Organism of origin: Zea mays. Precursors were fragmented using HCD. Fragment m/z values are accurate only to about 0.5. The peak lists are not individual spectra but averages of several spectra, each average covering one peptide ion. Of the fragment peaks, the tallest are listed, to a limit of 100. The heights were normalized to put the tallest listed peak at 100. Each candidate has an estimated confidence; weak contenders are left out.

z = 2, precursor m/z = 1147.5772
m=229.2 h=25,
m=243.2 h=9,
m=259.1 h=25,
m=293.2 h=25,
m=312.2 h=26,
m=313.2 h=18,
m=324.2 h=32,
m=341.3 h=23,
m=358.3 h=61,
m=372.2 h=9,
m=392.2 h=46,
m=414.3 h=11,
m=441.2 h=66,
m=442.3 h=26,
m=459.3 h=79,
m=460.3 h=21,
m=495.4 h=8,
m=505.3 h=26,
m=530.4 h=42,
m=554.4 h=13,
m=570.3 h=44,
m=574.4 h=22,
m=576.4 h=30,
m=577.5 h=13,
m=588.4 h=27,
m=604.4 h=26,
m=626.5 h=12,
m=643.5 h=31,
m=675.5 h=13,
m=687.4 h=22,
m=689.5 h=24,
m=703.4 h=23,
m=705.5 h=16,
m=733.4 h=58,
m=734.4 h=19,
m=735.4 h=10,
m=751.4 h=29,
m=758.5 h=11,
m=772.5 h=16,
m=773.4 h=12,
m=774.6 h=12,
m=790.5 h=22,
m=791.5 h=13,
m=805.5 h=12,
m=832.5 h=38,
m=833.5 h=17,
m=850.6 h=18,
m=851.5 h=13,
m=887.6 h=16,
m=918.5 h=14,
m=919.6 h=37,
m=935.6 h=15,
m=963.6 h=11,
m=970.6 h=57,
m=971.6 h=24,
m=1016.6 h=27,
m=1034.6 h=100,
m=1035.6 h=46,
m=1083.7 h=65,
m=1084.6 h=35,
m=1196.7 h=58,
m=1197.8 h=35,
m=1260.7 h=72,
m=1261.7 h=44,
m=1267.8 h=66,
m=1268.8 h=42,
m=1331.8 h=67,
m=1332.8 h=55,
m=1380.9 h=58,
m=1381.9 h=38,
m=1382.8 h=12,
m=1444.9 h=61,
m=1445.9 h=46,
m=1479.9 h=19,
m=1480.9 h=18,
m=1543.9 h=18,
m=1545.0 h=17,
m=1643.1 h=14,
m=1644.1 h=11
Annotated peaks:
* 1034.6 = y9 or b9
* 459.3 = y4 or b4
* 1260.7 = y11
* 1331.8 = y12
* 441.2 = b4-H2O
* 358.3 = y3
* 1444.9 = y13
* 733.4 = b6-H2O
* 1332.8 = y12 13C
* 1445.9 = y13 13C
* 1261.7 = y11 13C
* 570.3 = b5-H2O
* 530.4 = y5
* 832.5 = b7-H2O
* 919.6 = y8
* 643.5 = y6
* 751.4 = b6
* 588.4 = b5
* 1016.6 = b9-H2O or y9-H2O
* 442.3 = b4-H2O 13C
* 259.1 = b2
* 341.3 = y3-NH3
* 574.4 = y10++
* 790.5 = y7
* 734.4 = b6-H2O 13C
* 850.6 = b7
* 1543.9 = y14
* 1545.0 = y14 13C
* 833.5 = b7-H2O 13C
* 772.5 = y7-H2O or y14++
* 935.6 = a8
* 918.5 = y16++
* 791.5 = y7 13C
* 626.5 = y6-NH3
* 963.6 = b8
Peptide: EETVEYVLALIDEM[Oxidation]LATNPK, 0.99
Molecular formula: C101H164N22O36S
Calculated mass: 2293.1399 Da
Share of listed intensity explained: 53%
Order taken from the database: T3-V4, I11-D12, A16-T17, N18-K20